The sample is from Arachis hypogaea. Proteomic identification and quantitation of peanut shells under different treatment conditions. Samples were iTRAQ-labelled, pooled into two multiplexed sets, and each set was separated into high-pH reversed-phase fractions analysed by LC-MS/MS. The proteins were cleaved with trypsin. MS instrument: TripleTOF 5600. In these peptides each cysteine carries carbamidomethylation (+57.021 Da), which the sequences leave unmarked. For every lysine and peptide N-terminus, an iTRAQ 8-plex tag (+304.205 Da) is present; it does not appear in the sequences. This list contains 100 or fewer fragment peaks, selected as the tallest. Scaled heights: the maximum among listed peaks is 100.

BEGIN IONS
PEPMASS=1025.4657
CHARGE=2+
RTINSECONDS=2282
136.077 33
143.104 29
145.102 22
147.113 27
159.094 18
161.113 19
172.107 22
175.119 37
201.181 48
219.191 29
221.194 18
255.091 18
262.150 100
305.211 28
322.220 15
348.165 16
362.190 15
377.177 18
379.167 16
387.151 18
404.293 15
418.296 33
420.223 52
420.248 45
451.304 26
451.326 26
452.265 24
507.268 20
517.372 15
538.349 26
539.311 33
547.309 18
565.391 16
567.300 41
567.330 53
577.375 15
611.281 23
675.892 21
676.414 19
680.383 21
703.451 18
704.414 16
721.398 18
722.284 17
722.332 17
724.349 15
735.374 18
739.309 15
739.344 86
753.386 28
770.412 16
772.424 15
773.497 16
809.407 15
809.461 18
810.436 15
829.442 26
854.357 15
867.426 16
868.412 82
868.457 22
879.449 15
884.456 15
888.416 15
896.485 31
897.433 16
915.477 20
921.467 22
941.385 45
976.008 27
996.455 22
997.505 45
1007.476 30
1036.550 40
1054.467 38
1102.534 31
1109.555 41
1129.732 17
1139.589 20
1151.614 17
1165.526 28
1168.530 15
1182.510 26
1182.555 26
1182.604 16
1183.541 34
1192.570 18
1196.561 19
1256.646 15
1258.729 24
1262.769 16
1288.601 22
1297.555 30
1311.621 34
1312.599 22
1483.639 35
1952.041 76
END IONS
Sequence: DFWDQISDQSFDSR
Certainty: almost certain, 99%
PTMs: only the fixed ones
Molecular formula: C83[13C]7H128N23[15N]O31
Share of listed intensity explained: 37%
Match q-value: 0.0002
Neutral mass: 2048.917 Da
Stretches of unproven order: S10-F11
Assignments:
W immonium	159.094
y1	175.119
y2	262.150
intact tag	305.211
y3	377.177
b1	420.248
a2	539.311
b2	567.300
y5	611.281
y6-NH3	722.332
b3-H2O	735.374
y6	739.344
b3	753.386
y7	854.357
b4	868.412
y8	941.385
b5	996.455
y9	1054.467
b6	1109.555
y10-NH3	1165.526
y10	1182.555
y10 M+1	1183.541
b7	1196.561
y11	1297.555
b8	1311.621
y12	1483.639